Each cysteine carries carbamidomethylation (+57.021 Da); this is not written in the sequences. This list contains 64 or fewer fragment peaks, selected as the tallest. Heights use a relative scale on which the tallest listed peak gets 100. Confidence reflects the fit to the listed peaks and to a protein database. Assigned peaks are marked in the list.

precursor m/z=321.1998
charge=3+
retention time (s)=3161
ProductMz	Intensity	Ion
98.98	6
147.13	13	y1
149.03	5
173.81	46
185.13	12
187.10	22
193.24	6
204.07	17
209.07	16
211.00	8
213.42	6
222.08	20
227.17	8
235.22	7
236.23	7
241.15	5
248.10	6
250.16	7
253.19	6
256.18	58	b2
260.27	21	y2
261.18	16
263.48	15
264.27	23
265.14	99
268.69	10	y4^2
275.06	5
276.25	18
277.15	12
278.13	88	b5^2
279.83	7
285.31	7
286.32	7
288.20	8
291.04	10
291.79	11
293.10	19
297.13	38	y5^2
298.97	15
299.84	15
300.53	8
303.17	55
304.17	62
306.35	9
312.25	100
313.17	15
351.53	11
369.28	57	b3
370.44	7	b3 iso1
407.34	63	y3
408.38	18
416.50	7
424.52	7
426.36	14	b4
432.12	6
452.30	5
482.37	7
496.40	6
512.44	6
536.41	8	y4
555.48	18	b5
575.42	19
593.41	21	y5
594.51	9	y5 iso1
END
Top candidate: RVLGEFLK (confident)
PTMs: none
Formula: C45H76N12O11
Calculated mass: 960.5757 Da
Mass error: +2.0 ppm
Explained intensity: 34%
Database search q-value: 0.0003
Protein: Uncharacterized protein YwhD (ywhD, P70996)
Protein positions: 142-149
Taxon: Bacillus subtilis
Residues the ladder does not order: R1-V2

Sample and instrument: Source organism: Bacillus subtilis subsp. subtilis str. 168. The sample: strain: 168 trp+; material: cells; extract: Lys-C digest; method: LTQ Orbitrap Elite, CID. Ion dissociation was performed by CID. Low-resolution MS/MS; allow 0.5 m/z on fragment masses.